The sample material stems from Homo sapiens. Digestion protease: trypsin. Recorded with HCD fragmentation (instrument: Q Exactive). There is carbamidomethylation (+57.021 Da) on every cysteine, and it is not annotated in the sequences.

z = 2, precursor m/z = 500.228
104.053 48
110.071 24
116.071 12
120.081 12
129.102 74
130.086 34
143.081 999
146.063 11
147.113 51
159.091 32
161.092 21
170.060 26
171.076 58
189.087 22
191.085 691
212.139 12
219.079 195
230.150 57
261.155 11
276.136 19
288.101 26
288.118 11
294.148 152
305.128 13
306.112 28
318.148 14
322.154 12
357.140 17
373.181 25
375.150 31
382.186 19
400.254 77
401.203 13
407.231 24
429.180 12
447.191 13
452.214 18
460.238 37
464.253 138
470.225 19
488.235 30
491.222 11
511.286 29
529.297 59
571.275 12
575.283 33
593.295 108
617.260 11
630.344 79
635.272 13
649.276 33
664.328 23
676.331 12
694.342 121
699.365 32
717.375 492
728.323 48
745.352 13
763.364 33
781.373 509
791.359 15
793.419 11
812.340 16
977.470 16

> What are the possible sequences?
#1 SMSTEGLM[+15.9949]K (confidence 99%)

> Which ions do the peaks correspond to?
104.05 [immonium M] | 129.10 [y1-18] | 130.09 [y1-17] | 147.11 [y1] | 161.09 [ST-28 internal] | 171.08 [ST-18 internal] | 189.09 [ST internal] | 191.09 [a2] | 219.08 [b2] | 230.15 [y2-64] | 276.14 [y2-18] | 288.10 [b3-18] | 288.12 [TEG internal] | 294.15 [y2] | 306.11 [b3] | 318.15 [GLM[+15.9949] internal] | 375.15 [STEG internal] | 382.19 [y7-18^2] | 400.25 [y4-64] | 401.20 [TEGL internal] | 407.23 [y3] | 447.19 [EGLM[+15.9949] internal] | 464.25 [y4] | 491.22 [prec-18^2] | 529.30 [y5-64] | 575.28 [y5-18] | 593.30 [y5] | 630.34 [y6-64] | 676.33 [y6-18] | 694.34 [y6] | 717.38 [y7-64] | 763.36 [y7-18] | 781.37 [y7]

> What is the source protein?
Citrate synthase, mitochondrial (CS, O75390), residues 451 to 459.

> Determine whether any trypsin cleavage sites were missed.
No missed sites.

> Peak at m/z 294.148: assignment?
The ion at m/z 294.148 is y2, corresponding to the last 2 residues (MK), charge 1+.

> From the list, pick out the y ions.
y1, y2, y3, y4, y5, y6 and y7.